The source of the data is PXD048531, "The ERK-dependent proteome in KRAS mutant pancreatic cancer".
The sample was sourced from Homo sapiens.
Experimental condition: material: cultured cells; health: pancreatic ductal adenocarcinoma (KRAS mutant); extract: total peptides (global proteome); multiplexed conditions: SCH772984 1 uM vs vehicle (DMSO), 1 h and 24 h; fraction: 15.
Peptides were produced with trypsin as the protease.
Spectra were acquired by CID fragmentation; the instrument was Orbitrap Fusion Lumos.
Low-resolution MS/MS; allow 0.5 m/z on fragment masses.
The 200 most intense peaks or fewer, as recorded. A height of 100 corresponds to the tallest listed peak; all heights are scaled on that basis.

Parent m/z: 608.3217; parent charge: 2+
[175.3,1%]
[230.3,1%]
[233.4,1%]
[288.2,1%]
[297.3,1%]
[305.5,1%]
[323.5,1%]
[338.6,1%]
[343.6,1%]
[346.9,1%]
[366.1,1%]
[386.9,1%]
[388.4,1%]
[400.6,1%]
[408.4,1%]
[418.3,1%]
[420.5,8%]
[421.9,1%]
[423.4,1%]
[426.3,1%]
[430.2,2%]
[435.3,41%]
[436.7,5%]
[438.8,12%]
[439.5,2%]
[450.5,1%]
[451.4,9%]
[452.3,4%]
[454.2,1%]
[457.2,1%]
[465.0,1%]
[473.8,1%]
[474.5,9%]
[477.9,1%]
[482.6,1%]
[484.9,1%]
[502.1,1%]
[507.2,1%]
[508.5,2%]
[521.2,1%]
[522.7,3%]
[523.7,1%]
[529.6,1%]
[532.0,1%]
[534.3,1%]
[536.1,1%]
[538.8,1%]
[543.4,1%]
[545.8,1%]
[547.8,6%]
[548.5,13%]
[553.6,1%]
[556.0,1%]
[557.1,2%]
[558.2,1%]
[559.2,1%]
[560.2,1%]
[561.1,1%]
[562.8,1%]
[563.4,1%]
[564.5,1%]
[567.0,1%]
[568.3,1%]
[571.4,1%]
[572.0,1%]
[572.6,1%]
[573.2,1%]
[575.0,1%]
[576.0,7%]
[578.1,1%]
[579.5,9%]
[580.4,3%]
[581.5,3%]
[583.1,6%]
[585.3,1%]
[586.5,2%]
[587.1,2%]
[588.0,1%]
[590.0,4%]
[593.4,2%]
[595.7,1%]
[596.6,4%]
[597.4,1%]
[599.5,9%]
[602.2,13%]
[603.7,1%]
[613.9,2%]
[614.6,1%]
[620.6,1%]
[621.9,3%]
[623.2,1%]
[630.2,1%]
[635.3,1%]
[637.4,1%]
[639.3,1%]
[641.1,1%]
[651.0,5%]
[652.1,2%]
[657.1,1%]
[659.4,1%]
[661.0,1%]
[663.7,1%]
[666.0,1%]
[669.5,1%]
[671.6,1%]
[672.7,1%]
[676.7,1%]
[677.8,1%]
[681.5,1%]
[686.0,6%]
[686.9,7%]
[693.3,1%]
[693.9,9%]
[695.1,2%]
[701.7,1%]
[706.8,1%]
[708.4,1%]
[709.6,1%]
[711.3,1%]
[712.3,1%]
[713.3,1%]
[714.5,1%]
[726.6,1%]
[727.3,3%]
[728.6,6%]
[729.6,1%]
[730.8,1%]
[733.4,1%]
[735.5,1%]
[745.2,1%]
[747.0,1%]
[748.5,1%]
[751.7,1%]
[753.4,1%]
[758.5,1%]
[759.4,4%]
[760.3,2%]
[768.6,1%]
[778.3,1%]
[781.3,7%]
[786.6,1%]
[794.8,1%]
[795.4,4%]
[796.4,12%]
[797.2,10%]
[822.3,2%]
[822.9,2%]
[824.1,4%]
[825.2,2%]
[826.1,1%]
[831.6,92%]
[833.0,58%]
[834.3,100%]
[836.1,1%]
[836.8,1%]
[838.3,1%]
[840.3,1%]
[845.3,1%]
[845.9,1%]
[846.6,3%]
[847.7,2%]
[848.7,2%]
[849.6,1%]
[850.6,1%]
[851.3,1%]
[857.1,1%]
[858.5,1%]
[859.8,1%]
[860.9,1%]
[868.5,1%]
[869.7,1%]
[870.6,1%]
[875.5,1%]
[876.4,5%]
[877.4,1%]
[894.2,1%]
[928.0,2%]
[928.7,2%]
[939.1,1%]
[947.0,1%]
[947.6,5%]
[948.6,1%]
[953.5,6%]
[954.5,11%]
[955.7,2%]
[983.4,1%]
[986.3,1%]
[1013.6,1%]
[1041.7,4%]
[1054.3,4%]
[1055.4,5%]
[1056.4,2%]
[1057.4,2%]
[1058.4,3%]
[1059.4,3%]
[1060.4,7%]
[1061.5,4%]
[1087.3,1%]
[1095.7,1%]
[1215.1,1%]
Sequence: [+304.2071]-DTMEFIR [strong]
Modified residues: a TMTpro tag on the N-terminus; Calculated monoisotopic mass: 1214.6290 Da; Explained intensity: 10%; Cleavages seen: 3 of 6; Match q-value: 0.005; Protein: Centriolar coiled-coil protein of 110 kDa (CCP110, O43303); Precursor neutral mass: 1214.629 Da; Order taken from the database: T2-E4, F5-I6
Peak assignments:
435.3 → y3
599.5 → prec-H2O(2+)
781.3 → b4
796.4 → y6
1041.7 → b6